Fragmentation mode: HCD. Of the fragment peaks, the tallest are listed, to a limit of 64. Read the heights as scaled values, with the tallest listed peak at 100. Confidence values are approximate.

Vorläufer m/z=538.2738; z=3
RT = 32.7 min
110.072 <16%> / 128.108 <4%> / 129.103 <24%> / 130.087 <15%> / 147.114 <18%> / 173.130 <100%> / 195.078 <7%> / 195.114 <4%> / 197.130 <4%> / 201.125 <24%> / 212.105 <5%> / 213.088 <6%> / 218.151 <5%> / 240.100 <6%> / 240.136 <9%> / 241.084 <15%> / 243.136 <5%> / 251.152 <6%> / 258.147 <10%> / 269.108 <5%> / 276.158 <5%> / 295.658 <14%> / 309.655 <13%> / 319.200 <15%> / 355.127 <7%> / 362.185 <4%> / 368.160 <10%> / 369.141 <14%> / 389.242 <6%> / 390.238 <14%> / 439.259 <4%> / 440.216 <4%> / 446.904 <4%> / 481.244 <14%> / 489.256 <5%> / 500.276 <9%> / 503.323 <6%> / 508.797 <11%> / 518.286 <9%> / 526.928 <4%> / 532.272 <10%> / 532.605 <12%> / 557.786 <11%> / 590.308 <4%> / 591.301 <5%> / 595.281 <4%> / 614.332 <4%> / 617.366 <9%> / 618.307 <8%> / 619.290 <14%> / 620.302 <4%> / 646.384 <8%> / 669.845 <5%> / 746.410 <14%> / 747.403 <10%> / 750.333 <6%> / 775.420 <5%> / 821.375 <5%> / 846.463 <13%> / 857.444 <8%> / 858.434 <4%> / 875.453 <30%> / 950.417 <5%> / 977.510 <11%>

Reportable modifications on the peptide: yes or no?
No, none to report.

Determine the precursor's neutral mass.
A neutral mass of 1611.800 Da follows from (m/z − 1.00728) × 3.

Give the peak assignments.
y1 +K: 147.114
y2 +E: 276.158
y3 +L: 389.242
y4 +E: 518.286
y5 +K: 646.384
y6 +E: 775.420
y7 +A: 846.463
y8 +M: 977.510
y8(2+): 489.256
y9(2+) +H: 557.786
y10(2+) +L: 614.332
y1-18: 129.103
y1-17: 130.087
y2-18: 258.147
y4-18: 500.276
y11-17(2+): 669.845
b2-18: 240.100
b2-17: 241.084
b3-18: 368.160
b3-17: 369.141
b4-18: 481.244
b5-18: 618.307
b5-17: 619.290
b5-18(2+): 309.655
b6-17: 750.333
b7-17: 821.375
b8-17: 950.417
precursor-18(3+): 532.272
precursor-17(3+): 532.605
int. EL: 243.136
int. LH: 251.152
int. HM: 269.108
immonium H: 110.072

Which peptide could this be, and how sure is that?
QEQLHMAEKELEK
How sure: 0.99
Next best: none
Likely co-fragmented peptide: SLEENLATAK/2 at m/z 538.29, with b2 201.125, y2 218.151, y3 319.200, y4 390.238, y5 503.323, y6 617.366, y7 746.410, y8 875.453